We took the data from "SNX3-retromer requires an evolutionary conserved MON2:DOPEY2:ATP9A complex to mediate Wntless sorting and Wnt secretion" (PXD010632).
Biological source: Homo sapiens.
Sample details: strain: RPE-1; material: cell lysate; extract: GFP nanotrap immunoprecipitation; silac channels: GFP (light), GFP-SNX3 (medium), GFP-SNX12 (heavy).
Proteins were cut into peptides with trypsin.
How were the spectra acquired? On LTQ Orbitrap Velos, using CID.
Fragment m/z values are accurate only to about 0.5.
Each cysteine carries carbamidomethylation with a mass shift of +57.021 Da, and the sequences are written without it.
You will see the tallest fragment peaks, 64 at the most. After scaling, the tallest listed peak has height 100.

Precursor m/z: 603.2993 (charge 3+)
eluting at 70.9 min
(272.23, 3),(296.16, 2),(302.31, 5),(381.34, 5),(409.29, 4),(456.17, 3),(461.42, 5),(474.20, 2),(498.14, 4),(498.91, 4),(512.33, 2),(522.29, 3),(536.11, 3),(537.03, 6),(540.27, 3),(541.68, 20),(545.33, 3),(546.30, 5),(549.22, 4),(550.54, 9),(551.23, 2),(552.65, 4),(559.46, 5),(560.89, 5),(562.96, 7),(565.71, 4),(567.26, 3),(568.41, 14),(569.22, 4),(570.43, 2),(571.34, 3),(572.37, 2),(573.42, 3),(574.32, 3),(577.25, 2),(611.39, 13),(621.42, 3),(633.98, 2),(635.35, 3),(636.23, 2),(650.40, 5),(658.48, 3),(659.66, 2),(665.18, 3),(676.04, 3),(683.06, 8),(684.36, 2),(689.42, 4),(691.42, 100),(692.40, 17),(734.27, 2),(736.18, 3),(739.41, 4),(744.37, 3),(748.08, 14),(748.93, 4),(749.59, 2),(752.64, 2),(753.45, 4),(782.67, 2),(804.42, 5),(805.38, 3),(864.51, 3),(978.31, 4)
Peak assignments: 549.22 (y4), 650.40 (y5), 611.39 (y10^2), 691.42 (y11^2), 748.08 (y12^2), 684.36 (b6), 296.16 (b3-H2O)
Likeliest peptide: EALICPTCNVTIHNR(+10)
Posterior probability: 99%
Lower-ranked matches: none close
Calculated mass: 1806.8744 Da | Intensity explained: 37% | Bond coverage: 6 of 14 | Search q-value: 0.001 | From protein: Rho guanine nucleotide exchange factor 2 (ARHGEF2, Q92974) | Measured neutral mass: 1806.876 Da